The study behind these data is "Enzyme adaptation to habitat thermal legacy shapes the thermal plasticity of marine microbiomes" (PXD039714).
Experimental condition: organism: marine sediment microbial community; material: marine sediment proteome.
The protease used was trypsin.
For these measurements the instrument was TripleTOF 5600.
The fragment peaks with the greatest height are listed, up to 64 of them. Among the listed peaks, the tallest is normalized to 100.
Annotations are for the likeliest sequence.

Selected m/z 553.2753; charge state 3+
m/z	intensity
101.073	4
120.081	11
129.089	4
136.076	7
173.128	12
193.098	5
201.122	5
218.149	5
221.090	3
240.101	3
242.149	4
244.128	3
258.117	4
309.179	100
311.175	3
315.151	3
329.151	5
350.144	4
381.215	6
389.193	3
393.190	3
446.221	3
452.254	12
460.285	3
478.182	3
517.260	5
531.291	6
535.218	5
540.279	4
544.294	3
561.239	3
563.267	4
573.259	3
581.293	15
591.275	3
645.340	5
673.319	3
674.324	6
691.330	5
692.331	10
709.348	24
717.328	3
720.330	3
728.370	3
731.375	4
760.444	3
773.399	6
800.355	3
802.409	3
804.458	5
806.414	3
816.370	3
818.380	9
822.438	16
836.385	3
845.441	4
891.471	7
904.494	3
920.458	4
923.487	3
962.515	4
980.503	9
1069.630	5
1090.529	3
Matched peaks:
709.35  y6
822.44  y7
581.29  y5
452.25  y4
173.13  a2
692.33  y6-NH3
980.50  y9
818.38  b8-H2O
136.08  imm. Y
381.22  y3
201.12  b2
218.15  y2
691.33  y6-H2O
836.39  b8
720.33  y13-H2O++
923.49  y8
717.33  b7-H2O
Candidates: {"TVGYEQGTIQEAYAK": "99%"}
Modifications: none | Elemental formula: C73H112N18O26 | Calculated mass: 1656.7995 Da | Bonds covered: 9 of 14 | Residues the ladder does not order: T1-V2, G3-Q6, A14-K15